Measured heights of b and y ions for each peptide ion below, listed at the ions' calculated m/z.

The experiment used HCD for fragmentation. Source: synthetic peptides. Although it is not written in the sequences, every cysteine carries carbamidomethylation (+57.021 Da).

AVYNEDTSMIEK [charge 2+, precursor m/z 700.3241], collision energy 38
<p m="147.1128" h="908"/> y1
<p m="171.1128" h="917"/> b2
<p m="276.1554" h="999"/> y2
<p m="389.2395" h="776"/> y3
<p m="520.2800" h="581"/> y4
<p m="607.3120" h="729"/> y5
<p m="708.3597" h="846"/> y6
<p m="952.4292" h="533"/> y8
<p m="1066.4722" h="480"/> y9
<p m="1229.5354" h="218"/> y10

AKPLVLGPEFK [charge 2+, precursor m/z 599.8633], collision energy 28
<p m="147.1128" h="15"/> y1
<p m="200.1394" h="299"/> b2
<p m="294.1812" h="68"/> y2
<p m="297.1921" h="6"/> b3
<p m="410.2762" h="8"/> b4
<p m="451.7709" h="2"/> y8^2+
<p m="500.2973" h="882"/> y9^2+
<p m="509.3446" h="22"/> b5
<p m="520.2766" h="45"/> y4
<p m="564.3448" h="39"/> y10^2+
<p m="577.2980" h="179"/> y5
<p m="622.4286" h="32"/> b6
<p m="679.4501" h="8"/> b7
<p m="690.3821" h="197"/> y6
<p m="789.4505" h="205"/> y7
<p m="902.5346" h="85"/> y8
<p m="905.5455" h="25"/> b9
<p m="999.5873" h="999"/> y9
<p m="1052.6139" h="14"/> b10

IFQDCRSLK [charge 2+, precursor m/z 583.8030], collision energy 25
<p m="147.1128" h="242"/> y1
<p m="260.1969" h="35"/> y2
<p m="261.1598" h="271"/> b2
<p m="347.2289" h="27"/> y3
<p m="389.2183" h="74"/> b3
<p m="389.6974" h="6"/> y6^2+
<p m="410.6922" h="9"/> b6^2+
<p m="453.7267" h="472"/> y7^2+
<p m="454.2082" h="7"/> b7^2+
<p m="503.3300" h="29"/> y4
<p m="504.2453" h="109"/> b4
<p m="510.7502" h="27"/> b8^2+
<p m="527.2609" h="999"/> y8^2+
<p m="663.3607" h="279"/> y5
<p m="778.3876" h="272"/> y6
<p m="820.3770" h="16"/> b6
<p m="906.4462" h="553"/> y7
<p m="1020.4931" h="225"/> b8
<p m="1053.5146" h="99"/> y8

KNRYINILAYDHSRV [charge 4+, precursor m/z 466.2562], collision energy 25
<p m="118.0863" h="162"/> y1
<p m="249.6428" h="608"/> y4^2+
<p m="274.1874" h="63"/> y2
<p m="307.1562" h="111"/> y5^2+
<p m="338.2005" h="149"/> b5^2+
<p m="339.2064" h="25"/> b8^3+
<p m="361.2194" h="374"/> y3
<p m="388.6879" h="160"/> y6^2+
<p m="395.2219" h="119"/> b6^2+
<p m="424.2065" h="368"/> y7^2+
<p m="451.7640" h="387"/> b7^2+
<p m="480.7485" h="812"/> y8^2+
<p m="498.2783" h="312"/> y4
<p m="508.3060" h="206"/> b8^2+
<p m="537.2905" h="182"/> y9^2+
<p m="540.6266" h="120"/> y13^3+
<p m="543.8246" h="360"/> b9^2+
<p m="578.6409" h="999"/> y14^3+
<p m="582.3129" h="70"/> b14^3+
<p m="594.3120" h="327"/> y10^2+
<p m="613.3052" h="163"/> y5
<p m="625.3562" h="74"/> b10^2+
<p m="682.8697" h="246"/> b11^2+
<p m="776.3686" h="86"/> y6
<p m="789.4366" h="35"/> b6
<p m="847.4057" h="87"/> y7

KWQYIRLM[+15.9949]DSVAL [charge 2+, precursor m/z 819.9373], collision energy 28
<p m="132.1019" h="82"/> y1
<p m="203.1390" h="232"/> y2
<p m="302.2074" h="18"/> y3
<p m="315.1815" h="145"/> b2
<p m="389.2395" h="18"/> y4
<p m="443.2401" h="149"/> b3
<p m="568.3077" h="31"/> b8^2+
<p m="606.3035" h="51"/> b4
<p m="625.8212" h="215"/> b9^2+
<p m="669.3372" h="480"/> b10^2+
<p m="718.8714" h="966"/> b11^2+
<p m="719.3875" h="568"/> b5
<p m="754.3900" h="999"/> b12^2+
<p m="755.8898" h="47"/> y12^2+
<p m="875.4886" h="63"/> b6
<p m="920.4870" h="114"/> y8
<p m="988.5727" h="52"/> b7
<p m="1033.5710" h="91"/> y9
<p m="1135.6082" h="33"/> b8
<p m="1196.6344" h="161"/> y10
<p m="1250.6350" h="29"/> b9
<p m="1324.6930" h="216"/> y11
<p m="1337.6671" h="25"/> b10
<p m="1436.7355" h="35"/> b11
<p m="1510.7722" h="46"/> y12

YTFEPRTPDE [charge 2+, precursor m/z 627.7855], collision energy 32
<p m="148.0604" h="100"/> y1
<p m="263.0874" h="6"/> y2
<p m="265.1183" h="144"/> b2
<p m="357.6745" h="36"/> y6^2+
<p m="360.1401" h="34"/> y3
<p m="412.1867" h="11"/> b3
<p m="461.1878" h="13"/> y4
<p m="541.2293" h="14"/> b4
<p m="617.2889" h="48"/> y5
<p m="714.3417" h="999"/> y6
<p m="794.3832" h="6"/> b6
<p m="843.3843" h="221"/> y7
<p m="895.4308" h="14"/> b7
<p m="990.4527" h="523"/> y8
<p m="1091.5004" h="142"/> y9

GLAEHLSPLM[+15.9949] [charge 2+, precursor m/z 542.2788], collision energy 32
<p m="166.0532" h="999"/> y1
<p m="171.1128" h="72"/> b2
<p m="242.1499" h="25"/> b3
<p m="279.1373" h="130"/> y2
<p m="354.6874" h="11"/> b7^2+
<p m="371.1925" h="9"/> b4
<p m="376.1901" h="295"/> y3
<p m="403.2138" h="86"/> b8^2+
<p m="459.7558" h="6"/> b9^2+
<p m="463.2221" h="63"/> y4
<p m="508.2514" h="155"/> b5
<p m="576.3062" h="27"/> y5
<p m="621.3355" h="230"/> b6
<p m="708.3675" h="413"/> b7
<p m="713.3651" h="18"/> y6
<p m="805.4203" h="87"/> b8
<p m="842.4077" h="15"/> y7
<p m="913.4448" h="62"/> y8
<p m="918.5043" h="182"/> b9

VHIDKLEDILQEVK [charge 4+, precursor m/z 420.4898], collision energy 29
<p m="147.1128" h="706"/> y1
<p m="237.1346" h="868"/> b2
<p m="246.1812" h="521"/> y2
<p m="350.2187" h="189"/> b3
<p m="375.2238" h="221"/> y3
<p m="418.2372" h="185"/> b7^2+
<p m="475.7507" h="999"/> b8^2+
<p m="487.2637" h="240"/> y8^2+
<p m="503.2824" h="482"/> y4
<p m="511.6155" h="312"/> b13^3+
<p m="532.2928" h="477"/> b9^2+
<p m="616.3665" h="69"/> y5
<p m="835.4672" h="92"/> b7
<p m="950.4942" h="232"/> b8

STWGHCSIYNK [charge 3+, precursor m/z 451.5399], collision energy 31
<p m="147.1128" h="999"/> y1
<p m="189.0870" h="435"/> b2
<p m="261.1557" h="515"/> y2
<p m="424.2191" h="360"/> y3
<p m="461.2160" h="591"/> y7^2+
<p m="489.7267" h="659"/> y8^2+
<p m="582.7664" h="577"/> y9^2+
<p m="624.3351" h="220"/> y5
<p m="784.3658" h="461"/> y6
<p m="978.4462" h="211"/> y8

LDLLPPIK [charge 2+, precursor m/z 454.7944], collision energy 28
<p m="147.1128" h="13"/> y1
<p m="229.1183" h="25"/> b2
<p m="260.1969" h="16"/> y2
<p m="342.2024" h="23"/> b3
<p m="357.2496" h="60"/> y3
<p m="454.3024" h="999"/> y4
<p m="567.3865" h="15"/> y5
<p m="680.4705" h="33"/> y6
<p m="795.4974" h="32"/> y7

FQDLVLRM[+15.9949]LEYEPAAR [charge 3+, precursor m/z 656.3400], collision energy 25
<p m="175.1190" h="8"/> y1
<p m="207.6266" h="8"/> y4^2+
<p m="276.1343" h="262"/> b2
<p m="353.6796" h="9"/> y6^2+
<p m="391.1612" h="98"/> b3
<p m="414.2459" h="161"/> y4
<p m="504.2453" h="43"/> b4
<p m="510.2708" h="49"/> b8^2+
<p m="543.2885" h="60"/> y5
<p m="566.8128" h="30"/> b9^2+
<p m="603.3137" h="34"/> b5
<p m="626.3112" h="83"/> y10^2+
<p m="631.3341" h="105"/> b10^2+
<p m="682.8532" h="181"/> y11^2+
<p m="706.3519" h="174"/> y6
<p m="712.8658" h="23"/> b11^2+
<p m="716.3978" h="13"/> b6
<p m="732.3874" h="203"/> y12^2+
<p m="777.3871" h="34"/> b12^2+
<p m="788.9294" h="194"/> y13^2+
<p m="835.3945" h="72"/> y7
<p m="846.4429" h="999"/> y14^2+
<p m="910.4722" h="84"/> y15^2+
<p m="1095.5139" h="10"/> y9
<p m="1261.6609" h="25"/> b10

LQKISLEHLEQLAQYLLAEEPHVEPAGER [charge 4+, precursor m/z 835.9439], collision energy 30
<p m="175.1190" h="129"/> y1
<p m="242.1499" h="973"/> b2
<p m="265.1401" h="6"/> y5^2+
<p m="304.1616" h="7"/> y2
<p m="361.1830" h="34"/> y3
<p m="370.2449" h="143"/> b3
<p m="432.2201" h="10"/> y4
<p m="447.7250" h="141"/> y8^2+
<p m="475.2769" h="191"/> b8^2+
<p m="478.5722" h="10"/> y13^3+
<p m="483.3289" h="272"/> b4
<p m="496.2514" h="999"/> y9^2+
<p m="501.9558" h="6"/> b13^3+
<p m="516.2668" h="8"/> y14^3+
<p m="529.2729" h="432"/> y5
<p m="531.8190" h="126"/> b9^2+
<p m="544.6420" h="11"/> b14^3+
<p m="560.7727" h="131"/> y10^2+
<p m="570.3610" h="43"/> b5
<p m="570.6213" h="12"/> y15^3+
<p m="596.3402" h="258"/> b10^2+
<p m="598.9965" h="28"/> b15^3+
<p m="613.3075" h="37"/> y16^3+
<p m="625.2940" h="194"/> y11^2+
<p m="636.6912" h="23"/> b16^3+
<p m="658.3155" h="338"/> y6
<p m="660.3695" h="463"/> b11^2+
<p m="660.8126" h="460"/> y12^2+
<p m="674.3859" h="33"/> b17^3+
<p m="683.4450" h="21"/> b6
<p m="698.0649" h="13"/> b18^3+
<p m="716.9116" h="402"/> b12^2+
<p m="717.3546" h="665"/> y13^2+
<p m="752.4301" h="384"/> b13^2+
<p m="757.3839" h="173"/> y7
<p m="773.8966" h="493"/> y14^2+
<p m="812.4876" h="49"/> b7
<p m="816.4594" h="392"/> b14^2+
<p m="843.7626" h="88"/> y22^3+
<p m="855.4283" h="449"/> y15^2+
<p m="886.7768" h="22"/> y23^3+
<p m="894.4428" h="68"/> y8
<p m="897.9911" h="250"/> b15^2+
<p m="919.4576" h="305"/> y16^2+
<p m="924.4715" h="38"/> y24^3+
<p m="949.5466" h="55"/> b8
<p m="953.4822" h="204"/> y25^3+
<p m="954.5331" h="219"/> b16^2+
<p m="954.9761" h="378"/> y17^2+
<p m="991.1768" h="210"/> y26^3+
<p m="991.4955" h="852"/> y9
<p m="1011.0751" h="70"/> b17^2+
<p m="1033.8751" h="347"/> y27^3+
<p m="1046.5938" h="34"/> b18^2+
<p m="1062.6306" h="31"/> b9
<p m="1075.5475" h="77"/> y19^2+
<p m="1076.5614" h="50"/> y28^3+
<p m="1111.1150" h="25"/> b19^2+
<p m="1120.5382" h="96"/> y10
<p m="1140.0687" h="95"/> y20^2+
<p m="1175.6362" h="31"/> b20^2+
<p m="1191.6732" h="61"/> b10
<p m="1196.6108" h="45"/> y21^2+
<p m="1249.5808" h="85"/> y11
<p m="1319.7318" h="22"/> b11
<p m="1320.6179" h="112"/> y12
<p m="1432.8158" h="19"/> b12
<p m="1433.7019" h="58"/> y13
<p m="1503.8529" h="34"/> b13
<p m="1546.7860" h="21"/> y14